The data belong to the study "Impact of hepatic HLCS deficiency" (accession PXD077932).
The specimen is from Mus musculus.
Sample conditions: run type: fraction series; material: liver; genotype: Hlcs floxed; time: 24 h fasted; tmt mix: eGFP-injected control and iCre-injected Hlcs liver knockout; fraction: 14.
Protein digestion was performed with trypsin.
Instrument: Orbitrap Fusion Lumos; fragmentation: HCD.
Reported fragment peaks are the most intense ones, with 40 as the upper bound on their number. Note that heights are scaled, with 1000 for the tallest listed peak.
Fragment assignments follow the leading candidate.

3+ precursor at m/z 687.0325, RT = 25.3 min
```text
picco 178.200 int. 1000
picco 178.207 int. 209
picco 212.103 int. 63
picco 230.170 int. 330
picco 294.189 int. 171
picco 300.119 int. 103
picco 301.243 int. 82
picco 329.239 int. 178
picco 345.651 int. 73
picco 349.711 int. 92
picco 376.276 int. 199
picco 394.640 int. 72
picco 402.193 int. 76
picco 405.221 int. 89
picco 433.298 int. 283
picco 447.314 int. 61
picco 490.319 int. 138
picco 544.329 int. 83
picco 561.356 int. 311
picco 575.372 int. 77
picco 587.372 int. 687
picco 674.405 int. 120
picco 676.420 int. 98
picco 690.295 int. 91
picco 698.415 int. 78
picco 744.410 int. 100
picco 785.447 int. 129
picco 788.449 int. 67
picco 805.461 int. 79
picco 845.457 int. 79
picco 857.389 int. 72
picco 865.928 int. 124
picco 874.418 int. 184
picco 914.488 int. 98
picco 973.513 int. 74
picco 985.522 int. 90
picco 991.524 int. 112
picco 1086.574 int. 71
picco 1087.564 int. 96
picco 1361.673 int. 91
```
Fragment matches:
- y1 +K(+229.16), 376.276
- y2 +G, 433.298
- y3 +Q, 561.356
- y4 +H, 698.415
- y4^2, 349.711
- y5 +S, 785.447
- y6 +E, 914.488
- y7 +A, 985.522
- y8 +T, 1086.574
- y15^2, 865.928
- b1 +(+229.16)-V, 329.239
- b6, 744.410
- b7 +T, 845.457
- b8 +Q, 973.513
- b12, 1361.673
- y3-17, 544.329
- a1, 301.243
- tag ion, 230.170
Proposed sequence: (+229.16)-VPSSGSTQTAESHQGK(+229.16)
Confidence in the match: 99%
Elemental formula: C80[13C]8H145N23[15N]2O31 | Calculated monoisotopic mass: 2058.0747 Da | Precursor error: +0.5 ppm | Explained intensity: 40% | Cleavages seen: 11 of 15 | Measured neutral mass: 2058.076 Da